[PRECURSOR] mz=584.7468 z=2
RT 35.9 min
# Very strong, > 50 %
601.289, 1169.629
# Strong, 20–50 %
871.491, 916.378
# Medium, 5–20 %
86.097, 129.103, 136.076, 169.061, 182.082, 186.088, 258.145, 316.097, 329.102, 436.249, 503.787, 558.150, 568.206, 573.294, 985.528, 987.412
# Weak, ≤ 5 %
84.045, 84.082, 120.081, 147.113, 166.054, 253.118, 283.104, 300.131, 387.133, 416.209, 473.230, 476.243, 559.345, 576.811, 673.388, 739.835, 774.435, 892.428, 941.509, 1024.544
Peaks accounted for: 182.082 -> y1 +Y, 253.118 -> y2 +A, 568.206 -> y5 +PCD, 416.209 -> b3 +RQM, 473.230 -> b4 +G, 601.289 -> b5 +Q, 916.378 -> b8 +PCD, 987.412 -> b9 +A, 573.294 -> a5, 316.097 -> internal-PCD, 387.133 -> internal-PCDA, 84.045 -> imm(Q-NH3), 136.076 -> imm(Y)
Peptide call: RQMGQPCDAY
P(correct): 99%
PTMs: none
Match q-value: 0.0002
Species: Homo sapiens
Neutral mass: 1167.479 Da
Order not fixed by the main ion series: R1-M3, P6-D8

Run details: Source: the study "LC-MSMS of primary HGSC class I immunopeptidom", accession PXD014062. The material is from Homo sapiens. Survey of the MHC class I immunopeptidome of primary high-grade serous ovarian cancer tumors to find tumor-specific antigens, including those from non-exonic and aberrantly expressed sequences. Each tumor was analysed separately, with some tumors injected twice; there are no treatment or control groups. Sample conditions: material: ovarian tumor tissue; clinical group: high-grade serous ovarian carcinoma; extract: MHC class I immunoprecipitated peptides (W6/32). The analysis was done without digesting the sample with a protease. The measurements were made on Q Exactive HF.